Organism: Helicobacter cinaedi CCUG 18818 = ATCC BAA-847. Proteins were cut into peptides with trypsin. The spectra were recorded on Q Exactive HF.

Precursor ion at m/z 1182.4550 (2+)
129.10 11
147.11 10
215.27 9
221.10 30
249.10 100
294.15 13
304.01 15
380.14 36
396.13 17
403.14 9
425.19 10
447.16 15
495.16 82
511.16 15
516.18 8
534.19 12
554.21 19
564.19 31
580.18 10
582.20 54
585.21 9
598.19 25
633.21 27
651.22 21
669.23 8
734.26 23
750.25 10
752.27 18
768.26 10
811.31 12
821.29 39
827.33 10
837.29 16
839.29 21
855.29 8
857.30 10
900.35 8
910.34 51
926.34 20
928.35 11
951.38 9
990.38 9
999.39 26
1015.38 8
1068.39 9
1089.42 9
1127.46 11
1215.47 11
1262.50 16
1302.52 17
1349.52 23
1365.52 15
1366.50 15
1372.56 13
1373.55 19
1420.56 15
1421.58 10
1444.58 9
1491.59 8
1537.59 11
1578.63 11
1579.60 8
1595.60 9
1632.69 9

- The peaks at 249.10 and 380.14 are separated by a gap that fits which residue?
  The residue matching the gap of 131.04 is methionine (M), residue mass 131.04.

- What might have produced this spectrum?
  [-17.0265]-QHMDSSTSAASSSNYC[+57.0215]NQMM[+15.9949]K
Confidence: fairly confident, 90%
Close rivals: [-17.0265]-QHMDSSTSAASSSNYC[+57.0215]NQM[+15.9949]MK - doubtful, 5%

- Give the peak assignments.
  147.11 -> y1 +K | 294.15 -> y2 +M[+15.9949] | 425.19 -> y3 +M | 827.33 -> y6 +C[+57.0215]NQ | 990.38 -> y7 +Y | 1365.52 -> y11 | 249.10 -> b2 +[-17.0265]-QH | 380.14 -> b3 +M | 495.16 -> b4 +D | 582.20 -> b5 +S | 669.23 -> b6 +S | 857.30 -> b8 +TS | 928.35 -> b9 +A | 999.39 -> b10 +A | 1537.59 -> b15 | 129.10 -> y1-H2O | 1127.46 -> y9-CH4SO | 1372.56 -> y12-CH4SO | 564.19 -> b5-H2O | 651.22 -> b6-H2O | 752.27 -> b7-H2O | 839.29 -> b8-H2O | 910.34 -> b9-H2O | 1068.39 -> b11-H2O | 221.10 -> a2 | 900.35 -> a9 | 403.14 -> internal-C[+57.0215]NQ

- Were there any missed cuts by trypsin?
  The peptide contains none.

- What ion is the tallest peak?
  You are looking at b2 at m/z 249.10, which corresponds to the first 2 residues (QH), charge 1+.